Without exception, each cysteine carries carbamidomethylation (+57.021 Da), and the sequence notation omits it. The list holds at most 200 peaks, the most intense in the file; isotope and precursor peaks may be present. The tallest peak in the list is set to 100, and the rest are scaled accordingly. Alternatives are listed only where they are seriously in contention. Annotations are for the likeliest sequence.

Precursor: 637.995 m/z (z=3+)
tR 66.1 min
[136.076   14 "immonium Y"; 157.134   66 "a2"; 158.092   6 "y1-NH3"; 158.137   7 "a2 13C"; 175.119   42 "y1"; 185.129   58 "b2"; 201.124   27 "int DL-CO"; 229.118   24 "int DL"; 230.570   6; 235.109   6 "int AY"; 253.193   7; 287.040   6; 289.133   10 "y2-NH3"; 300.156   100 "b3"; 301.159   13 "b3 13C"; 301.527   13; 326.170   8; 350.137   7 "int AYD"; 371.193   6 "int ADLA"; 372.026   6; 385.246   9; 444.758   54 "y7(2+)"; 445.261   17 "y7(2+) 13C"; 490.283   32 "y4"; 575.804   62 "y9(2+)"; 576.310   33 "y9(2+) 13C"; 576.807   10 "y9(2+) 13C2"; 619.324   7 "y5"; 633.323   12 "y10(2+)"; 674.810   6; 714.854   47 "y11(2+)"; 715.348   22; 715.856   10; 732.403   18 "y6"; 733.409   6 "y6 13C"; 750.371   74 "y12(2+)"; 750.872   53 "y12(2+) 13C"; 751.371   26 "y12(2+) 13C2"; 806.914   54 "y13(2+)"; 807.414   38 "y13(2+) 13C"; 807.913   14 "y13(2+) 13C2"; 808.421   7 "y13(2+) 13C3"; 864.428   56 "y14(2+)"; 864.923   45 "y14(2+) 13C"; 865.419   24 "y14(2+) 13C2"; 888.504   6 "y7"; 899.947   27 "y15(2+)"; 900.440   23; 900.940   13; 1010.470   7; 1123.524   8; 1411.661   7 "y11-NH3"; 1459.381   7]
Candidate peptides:
#1 LADLAYDFDRLEALMR	99%
Molecular formula: C85H134N22O26S | Calculated mass: 1910.9560 Da | Intensity explained: 88% | Bonds covered: 12 of 15 | Protein: PhzF family phenazine biosynthesis protein (OGH68_30175, A0ABY6IEA9) | Location: 180-195

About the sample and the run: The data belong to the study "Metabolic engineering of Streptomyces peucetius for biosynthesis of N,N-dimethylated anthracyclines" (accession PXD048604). In terms of species, the sample is from Streptomyces peucetius subsp. caesius. enzyme=trypsin. The spectra come from Q Exactive HF, and fragmentation was by HCD.